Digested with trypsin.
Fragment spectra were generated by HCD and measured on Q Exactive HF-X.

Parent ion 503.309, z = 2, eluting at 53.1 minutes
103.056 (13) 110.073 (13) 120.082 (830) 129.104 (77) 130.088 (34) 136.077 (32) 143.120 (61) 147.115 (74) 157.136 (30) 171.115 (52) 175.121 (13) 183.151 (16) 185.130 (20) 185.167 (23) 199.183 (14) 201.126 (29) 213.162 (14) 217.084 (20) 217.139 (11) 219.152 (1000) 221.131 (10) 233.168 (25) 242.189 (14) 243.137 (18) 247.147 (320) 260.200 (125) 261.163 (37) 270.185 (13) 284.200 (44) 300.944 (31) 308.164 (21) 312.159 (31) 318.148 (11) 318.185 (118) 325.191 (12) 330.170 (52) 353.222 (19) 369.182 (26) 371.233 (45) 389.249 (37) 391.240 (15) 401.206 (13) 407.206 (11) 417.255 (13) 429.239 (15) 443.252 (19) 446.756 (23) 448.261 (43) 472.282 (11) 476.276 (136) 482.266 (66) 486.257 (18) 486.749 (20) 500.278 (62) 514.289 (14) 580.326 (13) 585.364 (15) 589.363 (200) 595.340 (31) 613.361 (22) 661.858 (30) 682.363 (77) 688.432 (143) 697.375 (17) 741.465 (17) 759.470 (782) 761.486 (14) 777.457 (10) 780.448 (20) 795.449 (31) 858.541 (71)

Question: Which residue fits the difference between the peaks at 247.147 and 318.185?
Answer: Gap 71.038: alanine (A), residue mass 71.037.

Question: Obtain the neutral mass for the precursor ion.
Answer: 1004.603 Da, found by subtracting 1.00728 from the m/z and multiplying the difference by 2.

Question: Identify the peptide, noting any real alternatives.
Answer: FVAVLSELK (prob. 0.99)

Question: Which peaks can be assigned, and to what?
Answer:
* 120.082 = imm(F)
* 129.104 = y1-H2O+
* 130.088 = y1-NH3+
* 143.120 = int(VA-CO)
* 147.115 = y1+
* 171.115 = int(VA)
* 185.167 = int(VL-CO)
* 201.126 = int(LS)
* 213.162 = int(VL)
* 217.084 = int(SE)
* 219.152 = a2+
* 242.189 = y2-H2O+
* 243.137 = int(EL)
* 247.147 = b2+
* 260.200 = y2+
* 270.185 = int(VAV)
* 284.200 = int(AVL)
* 312.159 = int(LSE-H2O)
* 318.185 = b3+
* 330.170 = int(LSE)
* 371.233 = y3-H2O+
* 417.255 = b4+
* 429.239 = int(VLSE)
* 443.252 = int(LSEL)
* 476.276 = y4+
* 589.363 = y5+
* 688.432 = y6+
* 741.465 = y7-H2O+
* 759.470 = y7+
* 858.541 = y8+

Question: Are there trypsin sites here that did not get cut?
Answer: The peptide contains none.

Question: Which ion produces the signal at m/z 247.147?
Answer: The signal at m/z 247.147 is annotated b2+: the first 2 residues (FV), charge 1+.